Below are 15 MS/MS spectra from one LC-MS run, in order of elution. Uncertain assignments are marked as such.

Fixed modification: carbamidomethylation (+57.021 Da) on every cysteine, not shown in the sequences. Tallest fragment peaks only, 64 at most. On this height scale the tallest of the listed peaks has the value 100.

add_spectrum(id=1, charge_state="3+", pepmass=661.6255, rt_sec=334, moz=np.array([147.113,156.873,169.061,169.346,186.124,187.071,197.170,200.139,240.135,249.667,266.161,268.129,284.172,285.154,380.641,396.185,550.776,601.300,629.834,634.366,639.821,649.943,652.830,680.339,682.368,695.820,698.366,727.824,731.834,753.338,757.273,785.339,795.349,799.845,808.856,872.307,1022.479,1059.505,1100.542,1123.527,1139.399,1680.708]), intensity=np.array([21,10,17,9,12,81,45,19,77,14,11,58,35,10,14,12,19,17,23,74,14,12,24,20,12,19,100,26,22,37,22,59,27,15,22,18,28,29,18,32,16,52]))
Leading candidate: EGVQDCGHGCGKPLGM(+15.99)HK (0.90)
Molecular formula: C79H127N27O27S3
Intensity explained: 55%
Bonds covered: 7 of 17
Order taken from the database: E1-G2, V3-Q4, C6-H8, G9-K12, P13-M16
Ion assignments:
147.113: y1 +K
284.172: y2 +H
698.366: y6
1100.542: y10
550.776: y10++
727.824: y13++ +CGH
785.339: y14++ +D
187.071: b2 +EG
266.161: y2-H2O
634.366: y6-CH4SO
753.338: y14-CH4SO++
1680.708: y15-NH3
169.061: b2-H2O
268.129: b3-H2O
396.185: b4-H2O
1139.399: b11-H2O
186.124: internal-GK
285.154: internal-GVQ

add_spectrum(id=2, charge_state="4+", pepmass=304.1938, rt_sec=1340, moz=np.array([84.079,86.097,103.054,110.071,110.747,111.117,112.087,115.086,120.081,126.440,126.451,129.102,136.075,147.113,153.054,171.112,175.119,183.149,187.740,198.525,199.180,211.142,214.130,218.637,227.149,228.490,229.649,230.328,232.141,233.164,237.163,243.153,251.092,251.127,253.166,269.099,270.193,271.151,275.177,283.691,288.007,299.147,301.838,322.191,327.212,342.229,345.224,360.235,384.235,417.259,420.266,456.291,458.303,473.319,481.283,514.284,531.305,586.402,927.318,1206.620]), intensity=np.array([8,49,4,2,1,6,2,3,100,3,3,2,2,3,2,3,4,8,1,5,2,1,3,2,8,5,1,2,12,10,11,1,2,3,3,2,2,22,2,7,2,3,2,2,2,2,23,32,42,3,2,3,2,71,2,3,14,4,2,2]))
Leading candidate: FIRNPLLGRK (0.99)
Molecular formula: C56H96N18O12
Intensity explained: 76%
Bonds covered: 6 of 9
Order taken from the database: F1-R3, G8-R9
Ion assignments:
147.113: y1 +K
360.235: y3 +GR
473.319: y4 +L
237.163: y4++
586.402: y5 +L
342.229: y6++ +P
228.490: y6+++
417.259: b3 +FIR
531.305: b4 +N
129.102: y1-H2O
456.291: y4-NH3
233.164: a2
171.112: internal-LG
183.149: internal-PL-CO
211.142: internal-PL
214.130: internal-GR
270.193: internal-IR
271.151: internal-RN
327.212: internal-LGR
384.235: internal-IRN
84.079: imm. K-NH3
86.097: imm. L/I
112.087: imm. R-NH3
120.081: imm. F

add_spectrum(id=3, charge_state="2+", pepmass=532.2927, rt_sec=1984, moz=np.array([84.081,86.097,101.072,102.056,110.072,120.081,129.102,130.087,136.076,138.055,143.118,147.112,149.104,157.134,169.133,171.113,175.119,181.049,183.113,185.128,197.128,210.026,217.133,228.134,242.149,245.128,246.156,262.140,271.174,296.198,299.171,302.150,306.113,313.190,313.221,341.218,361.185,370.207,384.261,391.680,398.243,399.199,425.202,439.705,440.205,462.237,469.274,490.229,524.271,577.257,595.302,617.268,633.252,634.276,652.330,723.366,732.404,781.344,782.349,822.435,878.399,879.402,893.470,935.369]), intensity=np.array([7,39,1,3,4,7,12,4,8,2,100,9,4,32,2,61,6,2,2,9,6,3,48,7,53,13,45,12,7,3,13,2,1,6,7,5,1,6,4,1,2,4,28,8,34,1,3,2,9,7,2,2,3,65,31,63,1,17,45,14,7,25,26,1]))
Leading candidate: GIAVAGAVYDK (0.99)
Molecular formula: C48H78N12O15
Intensity explained: 58%
Bonds covered: 9 of 10
Order taken from the database: G1-I2
Ion assignments:
147.112: y1 +K
262.140: y2 +D
425.202: y3 +Y
524.271: y4 +V
595.302: y5 +A
652.330: y6 +G
723.366: y7 +A
822.435: y8 +V
893.470: y9 +A
171.113: b2 +GI
242.149: b3 +A
341.218: b4 +V
469.274: b6 +AG
129.102: y1-H2O
130.087: y1-NH3
143.118: a2
313.221: a4
157.134: internal-IA-CO
185.128: internal-IA
228.134: internal-VAG
299.171: internal-AVAG
84.081: imm. K-NH3
86.097: imm. L/I
136.076: imm. Y

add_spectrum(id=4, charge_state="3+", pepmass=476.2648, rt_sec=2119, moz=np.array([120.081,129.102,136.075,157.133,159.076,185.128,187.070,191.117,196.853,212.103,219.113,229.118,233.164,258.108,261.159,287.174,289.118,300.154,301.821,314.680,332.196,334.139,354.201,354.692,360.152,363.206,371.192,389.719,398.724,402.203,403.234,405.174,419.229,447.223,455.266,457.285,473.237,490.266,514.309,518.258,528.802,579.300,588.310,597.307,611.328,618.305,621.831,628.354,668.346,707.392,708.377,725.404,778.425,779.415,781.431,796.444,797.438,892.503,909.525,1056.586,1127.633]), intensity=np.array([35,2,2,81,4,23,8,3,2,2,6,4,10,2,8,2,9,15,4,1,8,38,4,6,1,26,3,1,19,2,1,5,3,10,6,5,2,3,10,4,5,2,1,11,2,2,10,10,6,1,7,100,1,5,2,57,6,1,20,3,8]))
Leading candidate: AIDAFIAPNGPGRK (0.99)
Molecular formula: C64H103N19O18
Intensity explained: 90%
Bonds covered: 9 of 13
Order taken from the database: A1-I2, P11-K14
Ion assignments:
457.285: y4
514.309: y5 +G
628.354: y6 +N
314.680: y6++
725.404: y7 +P
363.206: y7++
796.444: y8 +A
398.724: y8++
909.525: y9 +I
455.266: y9++
1056.586: y10 +F
528.802: y10++
1127.633: y11 +A
621.831: y12++ +D
185.128: b2 +AI
300.154: b3 +D
371.192: b4 +A
518.258: b5 +F
129.102: y1-H2O
611.328: y6-NH3
708.377: y7-NH3
354.692: y7-NH3++
779.415: y8-NH3
892.503: y9-NH3
781.431: b8-H2O
157.133: a2
490.266: a5
159.076: internal-DA-CO
187.070: internal-DA
191.117: internal-AF-CO
212.103: internal-PN
219.113: internal-AF
229.118: internal-ID
233.164: internal-FI-CO
261.159: internal-FI
332.196: internal-AFI
334.139: internal-DAF
403.234: internal-AFIA
447.223: internal-IDAF
579.300: internal-PNGPGR
120.081: imm. F

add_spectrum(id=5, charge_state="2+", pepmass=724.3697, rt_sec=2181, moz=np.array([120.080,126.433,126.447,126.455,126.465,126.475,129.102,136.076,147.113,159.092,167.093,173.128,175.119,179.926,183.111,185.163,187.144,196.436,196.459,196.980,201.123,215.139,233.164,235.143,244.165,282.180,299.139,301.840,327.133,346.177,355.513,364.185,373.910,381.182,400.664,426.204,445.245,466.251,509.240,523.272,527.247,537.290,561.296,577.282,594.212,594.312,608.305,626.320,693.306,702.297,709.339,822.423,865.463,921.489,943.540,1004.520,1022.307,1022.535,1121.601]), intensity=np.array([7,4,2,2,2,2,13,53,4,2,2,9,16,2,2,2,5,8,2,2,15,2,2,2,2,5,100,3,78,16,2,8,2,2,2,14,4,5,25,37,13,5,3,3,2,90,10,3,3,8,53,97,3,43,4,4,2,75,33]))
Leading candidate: (-17.03)-QQSVTVTTTSISGR (0.35); alternatively other (0.65)
Ion assignments:
175.119: y1 +R
822.423: y8
921.489: y9 +V
1022.535: y10 +T
1121.601: y11 +V
327.133: b3 +(-17.03)-QQS
426.204: b4 +V
527.247: b5 +T
626.320: b6 +V
1004.520: y10-H2O
509.240: b5-H2O
608.305: b6-H2O
709.339: b7-H2O
299.139: a3
173.128: internal-VT-CO
183.111: internal-VT-H2O
201.123: internal-VT

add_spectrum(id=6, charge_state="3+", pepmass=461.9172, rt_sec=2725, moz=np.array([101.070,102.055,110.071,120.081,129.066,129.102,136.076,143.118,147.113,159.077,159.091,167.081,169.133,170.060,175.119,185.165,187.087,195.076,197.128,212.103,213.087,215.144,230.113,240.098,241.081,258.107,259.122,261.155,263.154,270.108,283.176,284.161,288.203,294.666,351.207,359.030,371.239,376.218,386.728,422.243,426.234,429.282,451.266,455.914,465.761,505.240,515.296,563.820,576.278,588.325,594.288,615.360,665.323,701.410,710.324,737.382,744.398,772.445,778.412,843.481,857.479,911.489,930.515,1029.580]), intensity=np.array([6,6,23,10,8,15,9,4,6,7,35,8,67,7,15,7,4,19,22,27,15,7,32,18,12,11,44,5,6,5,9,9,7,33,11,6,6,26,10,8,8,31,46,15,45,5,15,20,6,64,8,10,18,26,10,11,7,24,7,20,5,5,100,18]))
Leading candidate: QEPVSAALHYLR (0.99)
Molecular formula: C62H98N18O18
Intensity explained: 69%
Bonds covered: 10 of 11
Order taken from the database: Q1-E2
Ion assignments:
175.119: y1 +R
288.203: y2 +L
451.266: y3 +Y
588.325: y4 +H
294.666: y4++
701.410: y5 +L
351.207: y5++
772.445: y6 +A
386.728: y6++
843.481: y7 +A
422.243: y7++
930.515: y8 +S
465.761: y8++
1029.580: y9 +V
515.296: y9++
563.820: y10++ +P
376.218: y10+++
258.107: b2 +QE
240.098: b2-H2O
241.081: b2-NH3
594.288: b6-H2O
665.323: b7-H2O
778.412: b8-H2O
101.070: a1
230.113: a2
455.914: precursor-H2O+++
159.077: internal-SA
169.133: internal-PV-CO
197.128: internal-PV
284.161: internal-PVS
426.234: internal-PVSAA
102.055: imm. E
110.071: imm. H
136.076: imm. Y

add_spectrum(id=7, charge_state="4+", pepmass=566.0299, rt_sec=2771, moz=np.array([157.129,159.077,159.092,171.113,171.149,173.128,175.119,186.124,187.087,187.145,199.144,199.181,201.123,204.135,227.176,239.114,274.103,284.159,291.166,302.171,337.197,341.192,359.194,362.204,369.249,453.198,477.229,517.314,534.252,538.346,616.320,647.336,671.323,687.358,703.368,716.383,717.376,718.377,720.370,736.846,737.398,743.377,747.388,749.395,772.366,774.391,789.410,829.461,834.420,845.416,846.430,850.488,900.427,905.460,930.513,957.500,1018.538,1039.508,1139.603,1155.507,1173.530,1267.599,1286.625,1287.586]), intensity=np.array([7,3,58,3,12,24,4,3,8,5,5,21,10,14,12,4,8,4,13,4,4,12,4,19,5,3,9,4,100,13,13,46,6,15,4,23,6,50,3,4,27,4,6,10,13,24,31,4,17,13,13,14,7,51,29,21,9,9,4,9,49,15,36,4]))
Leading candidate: KHAYGNTQTGDLWAALGDASGK (0.99)
Molecular formula: C98H149N29O33
Intensity explained: 50%
Bonds covered: 14 of 21
Order taken from the database: K1-A3, Y4-N6, T9-D11, G21-K22
Ion assignments:
204.135: y2 +GK
291.166: y3 +S
362.204: y4 +A
477.229: y5 +D
239.114: y5++
534.252: y6 +G
647.336: y7 +L
718.377: y8 +A
789.410: y9 +A
337.197: b3 +KHA
671.323: b6 +YGN
772.366: b7 +T
900.427: b8 +Q
1173.530: b11 +TGD
1286.625: b12 +L
736.846: b13++ +W
186.124: y2-H2O
1155.507: b11-H2O
159.077: internal-TG
171.113: internal-LG
274.103: internal-TGD
159.092: imm. W
Probably co-isolated: KLQFYGIASAFQHGK (3+), giving y3 341.192, b4 517.314, y5 616.320, y6 687.358, b6 737.398, y7 774.391

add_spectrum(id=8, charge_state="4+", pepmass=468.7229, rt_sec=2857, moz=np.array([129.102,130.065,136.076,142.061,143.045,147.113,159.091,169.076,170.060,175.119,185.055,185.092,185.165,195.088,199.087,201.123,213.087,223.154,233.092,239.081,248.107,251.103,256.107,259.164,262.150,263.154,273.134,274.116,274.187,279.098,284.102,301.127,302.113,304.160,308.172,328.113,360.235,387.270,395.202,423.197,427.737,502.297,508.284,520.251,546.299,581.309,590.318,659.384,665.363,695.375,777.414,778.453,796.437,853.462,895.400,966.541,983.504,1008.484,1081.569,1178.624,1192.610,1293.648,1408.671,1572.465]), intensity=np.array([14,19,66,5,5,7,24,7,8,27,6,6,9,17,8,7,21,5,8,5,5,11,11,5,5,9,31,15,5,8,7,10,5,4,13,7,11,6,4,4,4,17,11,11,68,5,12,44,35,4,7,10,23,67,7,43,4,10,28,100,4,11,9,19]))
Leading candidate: NWYDDPDIGHIGEGKR (0.99)
Molecular formula: C82H118N24O27
Intensity explained: 67%
Bonds covered: 12 of 15
Order taken from the database: N1-W2, G12-E13, G14-K15
Ion assignments:
175.119: y1 +R
360.235: y3 +GK
546.299: y5 +GE
659.384: y6 +I
796.437: y7 +H
853.462: y8 +G
966.541: y9 +I
1081.569: y10 +D
1178.624: y11 +P
1293.648: y12 +D
1408.671: y13 +D
301.127: b2 +NW
581.309: y11-NH3++
284.102: b2-NH3
273.134: a2
185.092: internal-DP-CO
195.088: internal-GH
213.087: internal-DP
251.103: internal-YD-CO
279.098: internal-YD
308.172: internal-IGH
328.113: internal-DDP
423.197: internal-DIGH
520.251: internal-PDIGH
136.076: imm. Y
159.091: imm. W

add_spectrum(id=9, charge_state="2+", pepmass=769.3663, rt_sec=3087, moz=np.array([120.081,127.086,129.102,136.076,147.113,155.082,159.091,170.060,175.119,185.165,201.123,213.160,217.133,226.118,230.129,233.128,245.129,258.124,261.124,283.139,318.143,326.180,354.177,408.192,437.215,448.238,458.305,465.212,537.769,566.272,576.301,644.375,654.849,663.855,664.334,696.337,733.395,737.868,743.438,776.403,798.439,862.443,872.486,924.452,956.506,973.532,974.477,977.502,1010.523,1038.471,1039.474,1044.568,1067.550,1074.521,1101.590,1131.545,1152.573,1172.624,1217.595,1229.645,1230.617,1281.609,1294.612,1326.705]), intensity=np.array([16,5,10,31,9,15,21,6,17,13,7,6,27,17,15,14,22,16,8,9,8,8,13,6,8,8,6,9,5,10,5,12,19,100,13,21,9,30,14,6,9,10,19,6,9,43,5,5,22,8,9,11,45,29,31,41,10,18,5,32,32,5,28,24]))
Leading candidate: WAELDM(+15.99)SIQEATK (0.90)
Molecular formula: C66H104N16O24S
Intensity explained: 11%
Bonds covered: 6 of 12
Order taken from the database: W1-A2, E3-L4, D5-M6, S7-I8, E10-T12
Ion assignments:
147.113: y1 +K
448.238: y4 +EAT
576.301: y5 +Q
776.403: y7 +SI
1038.471: y9 +DM(+15.99)
258.124: b2 +WA
129.102: y1-H2O
974.477: y9-CH4SO
230.129: a2
159.091: imm. W
1039.474: y9 13C
Probably co-isolated: LVPGAGATEVQLVER (2+), giving y1 175.119, b2 213.160, y5 644.375, y6 743.438, y7 872.486, y8 973.532, y9 1044.568, y10 1101.590, y11 1172.624, y12 1229.645, y13 1326.705

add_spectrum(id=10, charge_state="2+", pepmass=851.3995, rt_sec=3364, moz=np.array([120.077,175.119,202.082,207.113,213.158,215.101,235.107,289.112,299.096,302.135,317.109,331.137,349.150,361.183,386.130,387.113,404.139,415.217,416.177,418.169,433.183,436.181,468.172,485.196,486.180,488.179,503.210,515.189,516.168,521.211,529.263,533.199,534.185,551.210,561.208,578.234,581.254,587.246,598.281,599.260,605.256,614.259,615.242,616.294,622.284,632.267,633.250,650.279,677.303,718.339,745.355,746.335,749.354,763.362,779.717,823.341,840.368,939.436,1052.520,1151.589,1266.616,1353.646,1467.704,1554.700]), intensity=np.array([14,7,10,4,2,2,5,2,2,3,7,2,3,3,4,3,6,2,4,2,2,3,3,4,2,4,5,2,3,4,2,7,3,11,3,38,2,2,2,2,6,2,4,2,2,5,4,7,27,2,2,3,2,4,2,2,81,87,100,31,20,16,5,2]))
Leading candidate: FSNSDVIVYVGCGER (0.99)
Molecular formula: C73H112N20O25S
Intensity explained: 87%
Bonds covered: 12 of 14
Order taken from the database: F1-S2, G13-E14
Ion assignments:
175.119: y1 +R
361.183: y3 +GE
521.211: y4 +C
578.234: y5 +G
677.303: y6 +V
840.368: y7 +Y
939.436: y8 +V
1052.520: y9 +I
1151.589: y10 +V
1266.616: y11 +D
1353.646: y12 +S
1467.704: y13 +N
235.107: b2 +FS
349.150: b3 +N
436.181: b4 +S
551.210: b5 +D
650.279: b6 +V
763.362: b7 +I
561.208: y5-NH3
823.341: y7-NH3
331.137: b3-H2O
418.169: b4-H2O
533.199: b5-H2O
534.185: b5-NH3
632.267: b6-H2O
633.250: b6-NH3
745.355: b7-H2O
746.335: b7-NH3
207.113: a2
622.284: a6
202.082: internal-SN
213.158: internal-VI
215.101: internal-DV
289.112: internal-SNS
299.096: internal-NSD-H2O
302.135: internal-SDV
317.109: internal-NSD
404.139: internal-SNSD
415.217: internal-SDVI
416.177: internal-NSDV

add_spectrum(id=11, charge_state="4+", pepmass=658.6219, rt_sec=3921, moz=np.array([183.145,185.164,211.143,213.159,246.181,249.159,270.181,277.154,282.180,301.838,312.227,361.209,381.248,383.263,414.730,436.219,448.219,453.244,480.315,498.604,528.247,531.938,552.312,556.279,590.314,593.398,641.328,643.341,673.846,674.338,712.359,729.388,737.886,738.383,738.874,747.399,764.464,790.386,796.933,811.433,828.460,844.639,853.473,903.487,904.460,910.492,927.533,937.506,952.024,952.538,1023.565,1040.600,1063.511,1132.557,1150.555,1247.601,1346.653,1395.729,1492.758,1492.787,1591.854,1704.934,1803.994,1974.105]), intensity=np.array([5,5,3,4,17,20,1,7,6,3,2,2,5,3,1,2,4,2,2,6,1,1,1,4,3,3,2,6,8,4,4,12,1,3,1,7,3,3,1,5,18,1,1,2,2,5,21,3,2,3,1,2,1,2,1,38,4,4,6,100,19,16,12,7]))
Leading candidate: YLGNPLAVVLVPSSQRPHLTQDVK (0.99)
Molecular formula: C119H195N33O34
Intensity explained: 73%
Bonds covered: 13 of 23
Order taken from the database: Y1-L2, G3-N4, P5-L6, S13-R16, P17-L19, T20-Q21, V23-K24
Ion assignments:
246.181: y2 +VK
361.209: y3 +D
590.314: y5 +TQ
937.506: y8 +PHL
1395.729: y12
1492.787: y13 +P
1591.854: y14 +V
1704.934: y15 +L
1803.994: y16 +V
1974.105: y18 +AV
277.154: b2 +YL
448.219: b4 +GN
729.388: b7 +PLA
828.460: b8 +V
927.533: b9 +V
1040.600: b10 +L
737.886: y13-H2O++
738.383: y13-NH3++
528.247: b5-NH3
641.328: b6-NH3
712.359: b7-NH3
811.433: b8-NH3
910.492: b9-NH3
249.159: a2
185.164: internal-VL-CO
211.143: internal-PL
213.159: internal-VL
270.181: internal-AVV
282.180: internal-PLA
312.227: internal-VVL
381.248: internal-PLAV
383.263: internal-LAVV
480.315: internal-PLAVV
556.279: internal-PSSQR
593.398: internal-PLAVVL

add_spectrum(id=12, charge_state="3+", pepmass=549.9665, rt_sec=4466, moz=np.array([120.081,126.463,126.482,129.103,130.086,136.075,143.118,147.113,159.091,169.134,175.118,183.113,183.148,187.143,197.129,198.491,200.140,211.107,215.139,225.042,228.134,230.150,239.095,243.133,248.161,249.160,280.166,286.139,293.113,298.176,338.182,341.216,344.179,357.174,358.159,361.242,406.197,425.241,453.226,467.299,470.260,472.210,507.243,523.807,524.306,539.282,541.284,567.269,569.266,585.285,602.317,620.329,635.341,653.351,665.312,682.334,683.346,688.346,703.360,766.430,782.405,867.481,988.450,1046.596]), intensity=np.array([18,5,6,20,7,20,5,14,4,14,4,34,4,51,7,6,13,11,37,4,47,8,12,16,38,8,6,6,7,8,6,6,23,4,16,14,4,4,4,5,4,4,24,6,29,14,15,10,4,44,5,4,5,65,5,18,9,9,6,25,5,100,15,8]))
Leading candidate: LNLEDPVTIEYITK (0.99)
Molecular formula: C75H122N16O25
Intensity explained: 77%
Bonds covered: 12 of 13
Order taken from the database: L1-N2
Ion assignments:
147.113: y1 +K
248.161: y2 +T
361.242: y3 +I
524.306: y4 +Y
653.351: y5 +E
766.430: y6 +I
867.481: y7 +T
228.134: b2 +LN
341.216: b3 +L
470.260: b4 +E
585.285: b5 +D
682.334: b6 +P
129.103: y1-H2O
130.086: y1-NH3
230.150: y2-H2O
635.341: y5-H2O
425.241: y7-H2O++
211.107: b2-NH3
453.226: b4-NH3
567.269: b5-H2O
665.312: b6-NH3
200.140: a2
169.134: internal-PV-CO
187.143: internal-TI-CO
197.129: internal-PV
215.139: internal-TI
243.133: internal-LE
280.166: internal-PVT-H2O
293.113: internal-EY
298.176: internal-PVT
344.179: internal-TIE
357.174: internal-NLE
358.159: internal-LED
406.197: internal-IEY
507.243: internal-TIEY
703.360: internal-PVTIEY
136.075: imm. Y

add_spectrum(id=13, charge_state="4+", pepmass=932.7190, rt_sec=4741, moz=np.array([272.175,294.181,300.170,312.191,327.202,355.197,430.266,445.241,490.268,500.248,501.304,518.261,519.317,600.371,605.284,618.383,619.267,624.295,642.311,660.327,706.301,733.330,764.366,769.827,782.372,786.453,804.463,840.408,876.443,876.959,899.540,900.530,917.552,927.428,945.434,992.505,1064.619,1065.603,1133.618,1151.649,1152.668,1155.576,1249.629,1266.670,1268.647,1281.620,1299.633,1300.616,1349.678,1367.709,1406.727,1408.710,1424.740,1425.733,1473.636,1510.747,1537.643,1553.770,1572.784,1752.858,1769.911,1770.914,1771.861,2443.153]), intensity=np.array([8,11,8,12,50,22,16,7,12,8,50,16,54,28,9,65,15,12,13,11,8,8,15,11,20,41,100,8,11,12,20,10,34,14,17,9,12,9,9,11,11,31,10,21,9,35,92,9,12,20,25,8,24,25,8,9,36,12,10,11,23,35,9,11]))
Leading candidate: SGPIYSGAAGHTSLPITSSSSPTFGTDSFLWVASLTK (0.90)
Molecular formula: C168H255N41O55
Intensity explained: 72%
Bonds covered: 14 of 36
Order taken from the database: S1-I4, G7-L14, P15-S21, P22-F24, A33-K37
Ion assignments:
519.317: y5
618.383: y6 +V
804.463: y7 +W
917.552: y8 +L
1064.619: y9 +F
1151.649: y10 +S
1266.670: y11 +D
1367.709: y12 +T
1424.740: y13 +G
1769.911: y16 +PTF
355.197: b4
518.261: b5 +Y
605.284: b6 +S
1299.633: b14
430.266: y4-H2O
501.304: y5-H2O
600.371: y6-H2O
786.453: y7-H2O
899.540: y8-H2O
900.530: y8-NH3
1249.629: y11-NH3
1406.727: y13-H2O
876.443: y16-H2O++
876.959: y16-NH3++
1425.733: y27-NH3++
500.248: b5-H2O
1281.620: b14-H2O
327.202: a4
490.268: a5
272.175: internal-LW-CO
294.181: internal-PIT-H2O
300.170: internal-LW
312.191: internal-PIT
1770.914: y16 13C

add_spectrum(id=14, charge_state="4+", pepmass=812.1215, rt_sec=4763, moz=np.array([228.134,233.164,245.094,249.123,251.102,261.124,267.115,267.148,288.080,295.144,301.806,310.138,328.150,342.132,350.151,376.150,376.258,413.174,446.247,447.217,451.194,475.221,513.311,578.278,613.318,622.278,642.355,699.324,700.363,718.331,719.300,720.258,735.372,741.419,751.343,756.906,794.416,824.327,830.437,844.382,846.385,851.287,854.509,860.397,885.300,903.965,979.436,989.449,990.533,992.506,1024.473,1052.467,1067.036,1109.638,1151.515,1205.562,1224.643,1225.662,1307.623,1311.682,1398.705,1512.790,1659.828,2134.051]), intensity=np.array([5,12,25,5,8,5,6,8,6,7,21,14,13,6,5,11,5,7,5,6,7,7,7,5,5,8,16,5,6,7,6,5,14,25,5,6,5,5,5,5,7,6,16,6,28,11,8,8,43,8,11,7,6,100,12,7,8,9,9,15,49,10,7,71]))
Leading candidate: AFMTDDGM(+15.99)PMPTEFFLSSDPSAIVEHTKK (0.80); alternatively AFMTDDGMPM(+15.99)PTEFFLSSDPSAIVEHTKK (0.10)
The site of the modification is ambiguous.
Ion assignments (best match):
376.258: y3 +TKK
513.311: y4 +H
642.355: y5 +E
741.419: y6 +V
854.509: y7 +I
1109.638: y10 +PSA
1224.643: y11 +D
1311.682: y12 +S
1398.705: y13 +S
1067.036: y19++
350.151: b3 +AFM
451.194: b4 +T
885.300: b8
720.258: b7-H2O
288.080: internal-DDG
310.138: internal-PTE-H2O
328.150: internal-PTE
622.278: internal-PTEFF

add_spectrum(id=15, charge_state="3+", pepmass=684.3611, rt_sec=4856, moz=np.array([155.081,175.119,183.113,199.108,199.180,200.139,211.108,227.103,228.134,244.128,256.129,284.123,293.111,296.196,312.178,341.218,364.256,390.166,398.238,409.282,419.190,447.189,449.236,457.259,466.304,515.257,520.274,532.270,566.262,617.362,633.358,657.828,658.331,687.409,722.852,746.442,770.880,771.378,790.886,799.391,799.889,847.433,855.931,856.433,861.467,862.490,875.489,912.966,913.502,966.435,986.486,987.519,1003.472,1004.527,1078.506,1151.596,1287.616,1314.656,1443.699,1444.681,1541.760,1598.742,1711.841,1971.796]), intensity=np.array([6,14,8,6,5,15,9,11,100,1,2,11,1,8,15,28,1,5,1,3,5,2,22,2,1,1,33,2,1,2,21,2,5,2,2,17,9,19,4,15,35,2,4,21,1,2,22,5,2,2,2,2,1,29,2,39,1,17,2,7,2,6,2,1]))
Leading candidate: INILGPEYFEELLAHHR (0.99)
Molecular formula: C95H143N25O26
Intensity explained: 73%
Bonds covered: 15 of 16
Order taken from the database: I1-N2
Ion assignments:
175.119: y1 +R
312.178: y2 +H
449.236: y3 +H
520.274: y4 +A
633.358: y5 +L
746.442: y6 +L
875.489: y7 +E
1004.527: y8 +E
1151.596: y9 +F
1314.656: y10 +Y
657.828: y10++
1443.699: y11 +E
770.880: y12++ +P
799.391: y13++ +G
855.931: y14++ +L
228.134: b2 +IN
341.218: b3 +I
790.886: y13-NH3++
211.108: b2-NH3
1287.616: b11-H2O
200.139: a2
155.081: internal-GP
199.108: internal-PE-CO
227.103: internal-PE
284.123: internal-GPE
293.111: internal-EY
390.166: internal-PEY
398.238: internal-NILG
447.189: internal-GPEY

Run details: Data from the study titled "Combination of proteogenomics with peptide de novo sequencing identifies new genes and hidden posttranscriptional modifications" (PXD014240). Sample source (organism): Sordaria macrospora. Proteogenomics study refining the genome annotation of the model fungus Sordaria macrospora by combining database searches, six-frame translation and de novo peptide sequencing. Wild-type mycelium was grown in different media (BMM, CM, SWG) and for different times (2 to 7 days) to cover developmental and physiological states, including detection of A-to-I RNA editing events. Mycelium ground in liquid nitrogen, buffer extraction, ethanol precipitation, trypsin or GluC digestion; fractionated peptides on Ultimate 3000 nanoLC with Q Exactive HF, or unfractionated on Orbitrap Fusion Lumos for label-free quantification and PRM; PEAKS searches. The sample: strain: R19027 (wild type); genotype: wild type; genome: PRJNA391581; material: mycelium; time: 7 days; medium: BMM liquid medium; method: trypsin digestion, pH 8. Protein cleavage by trypsin.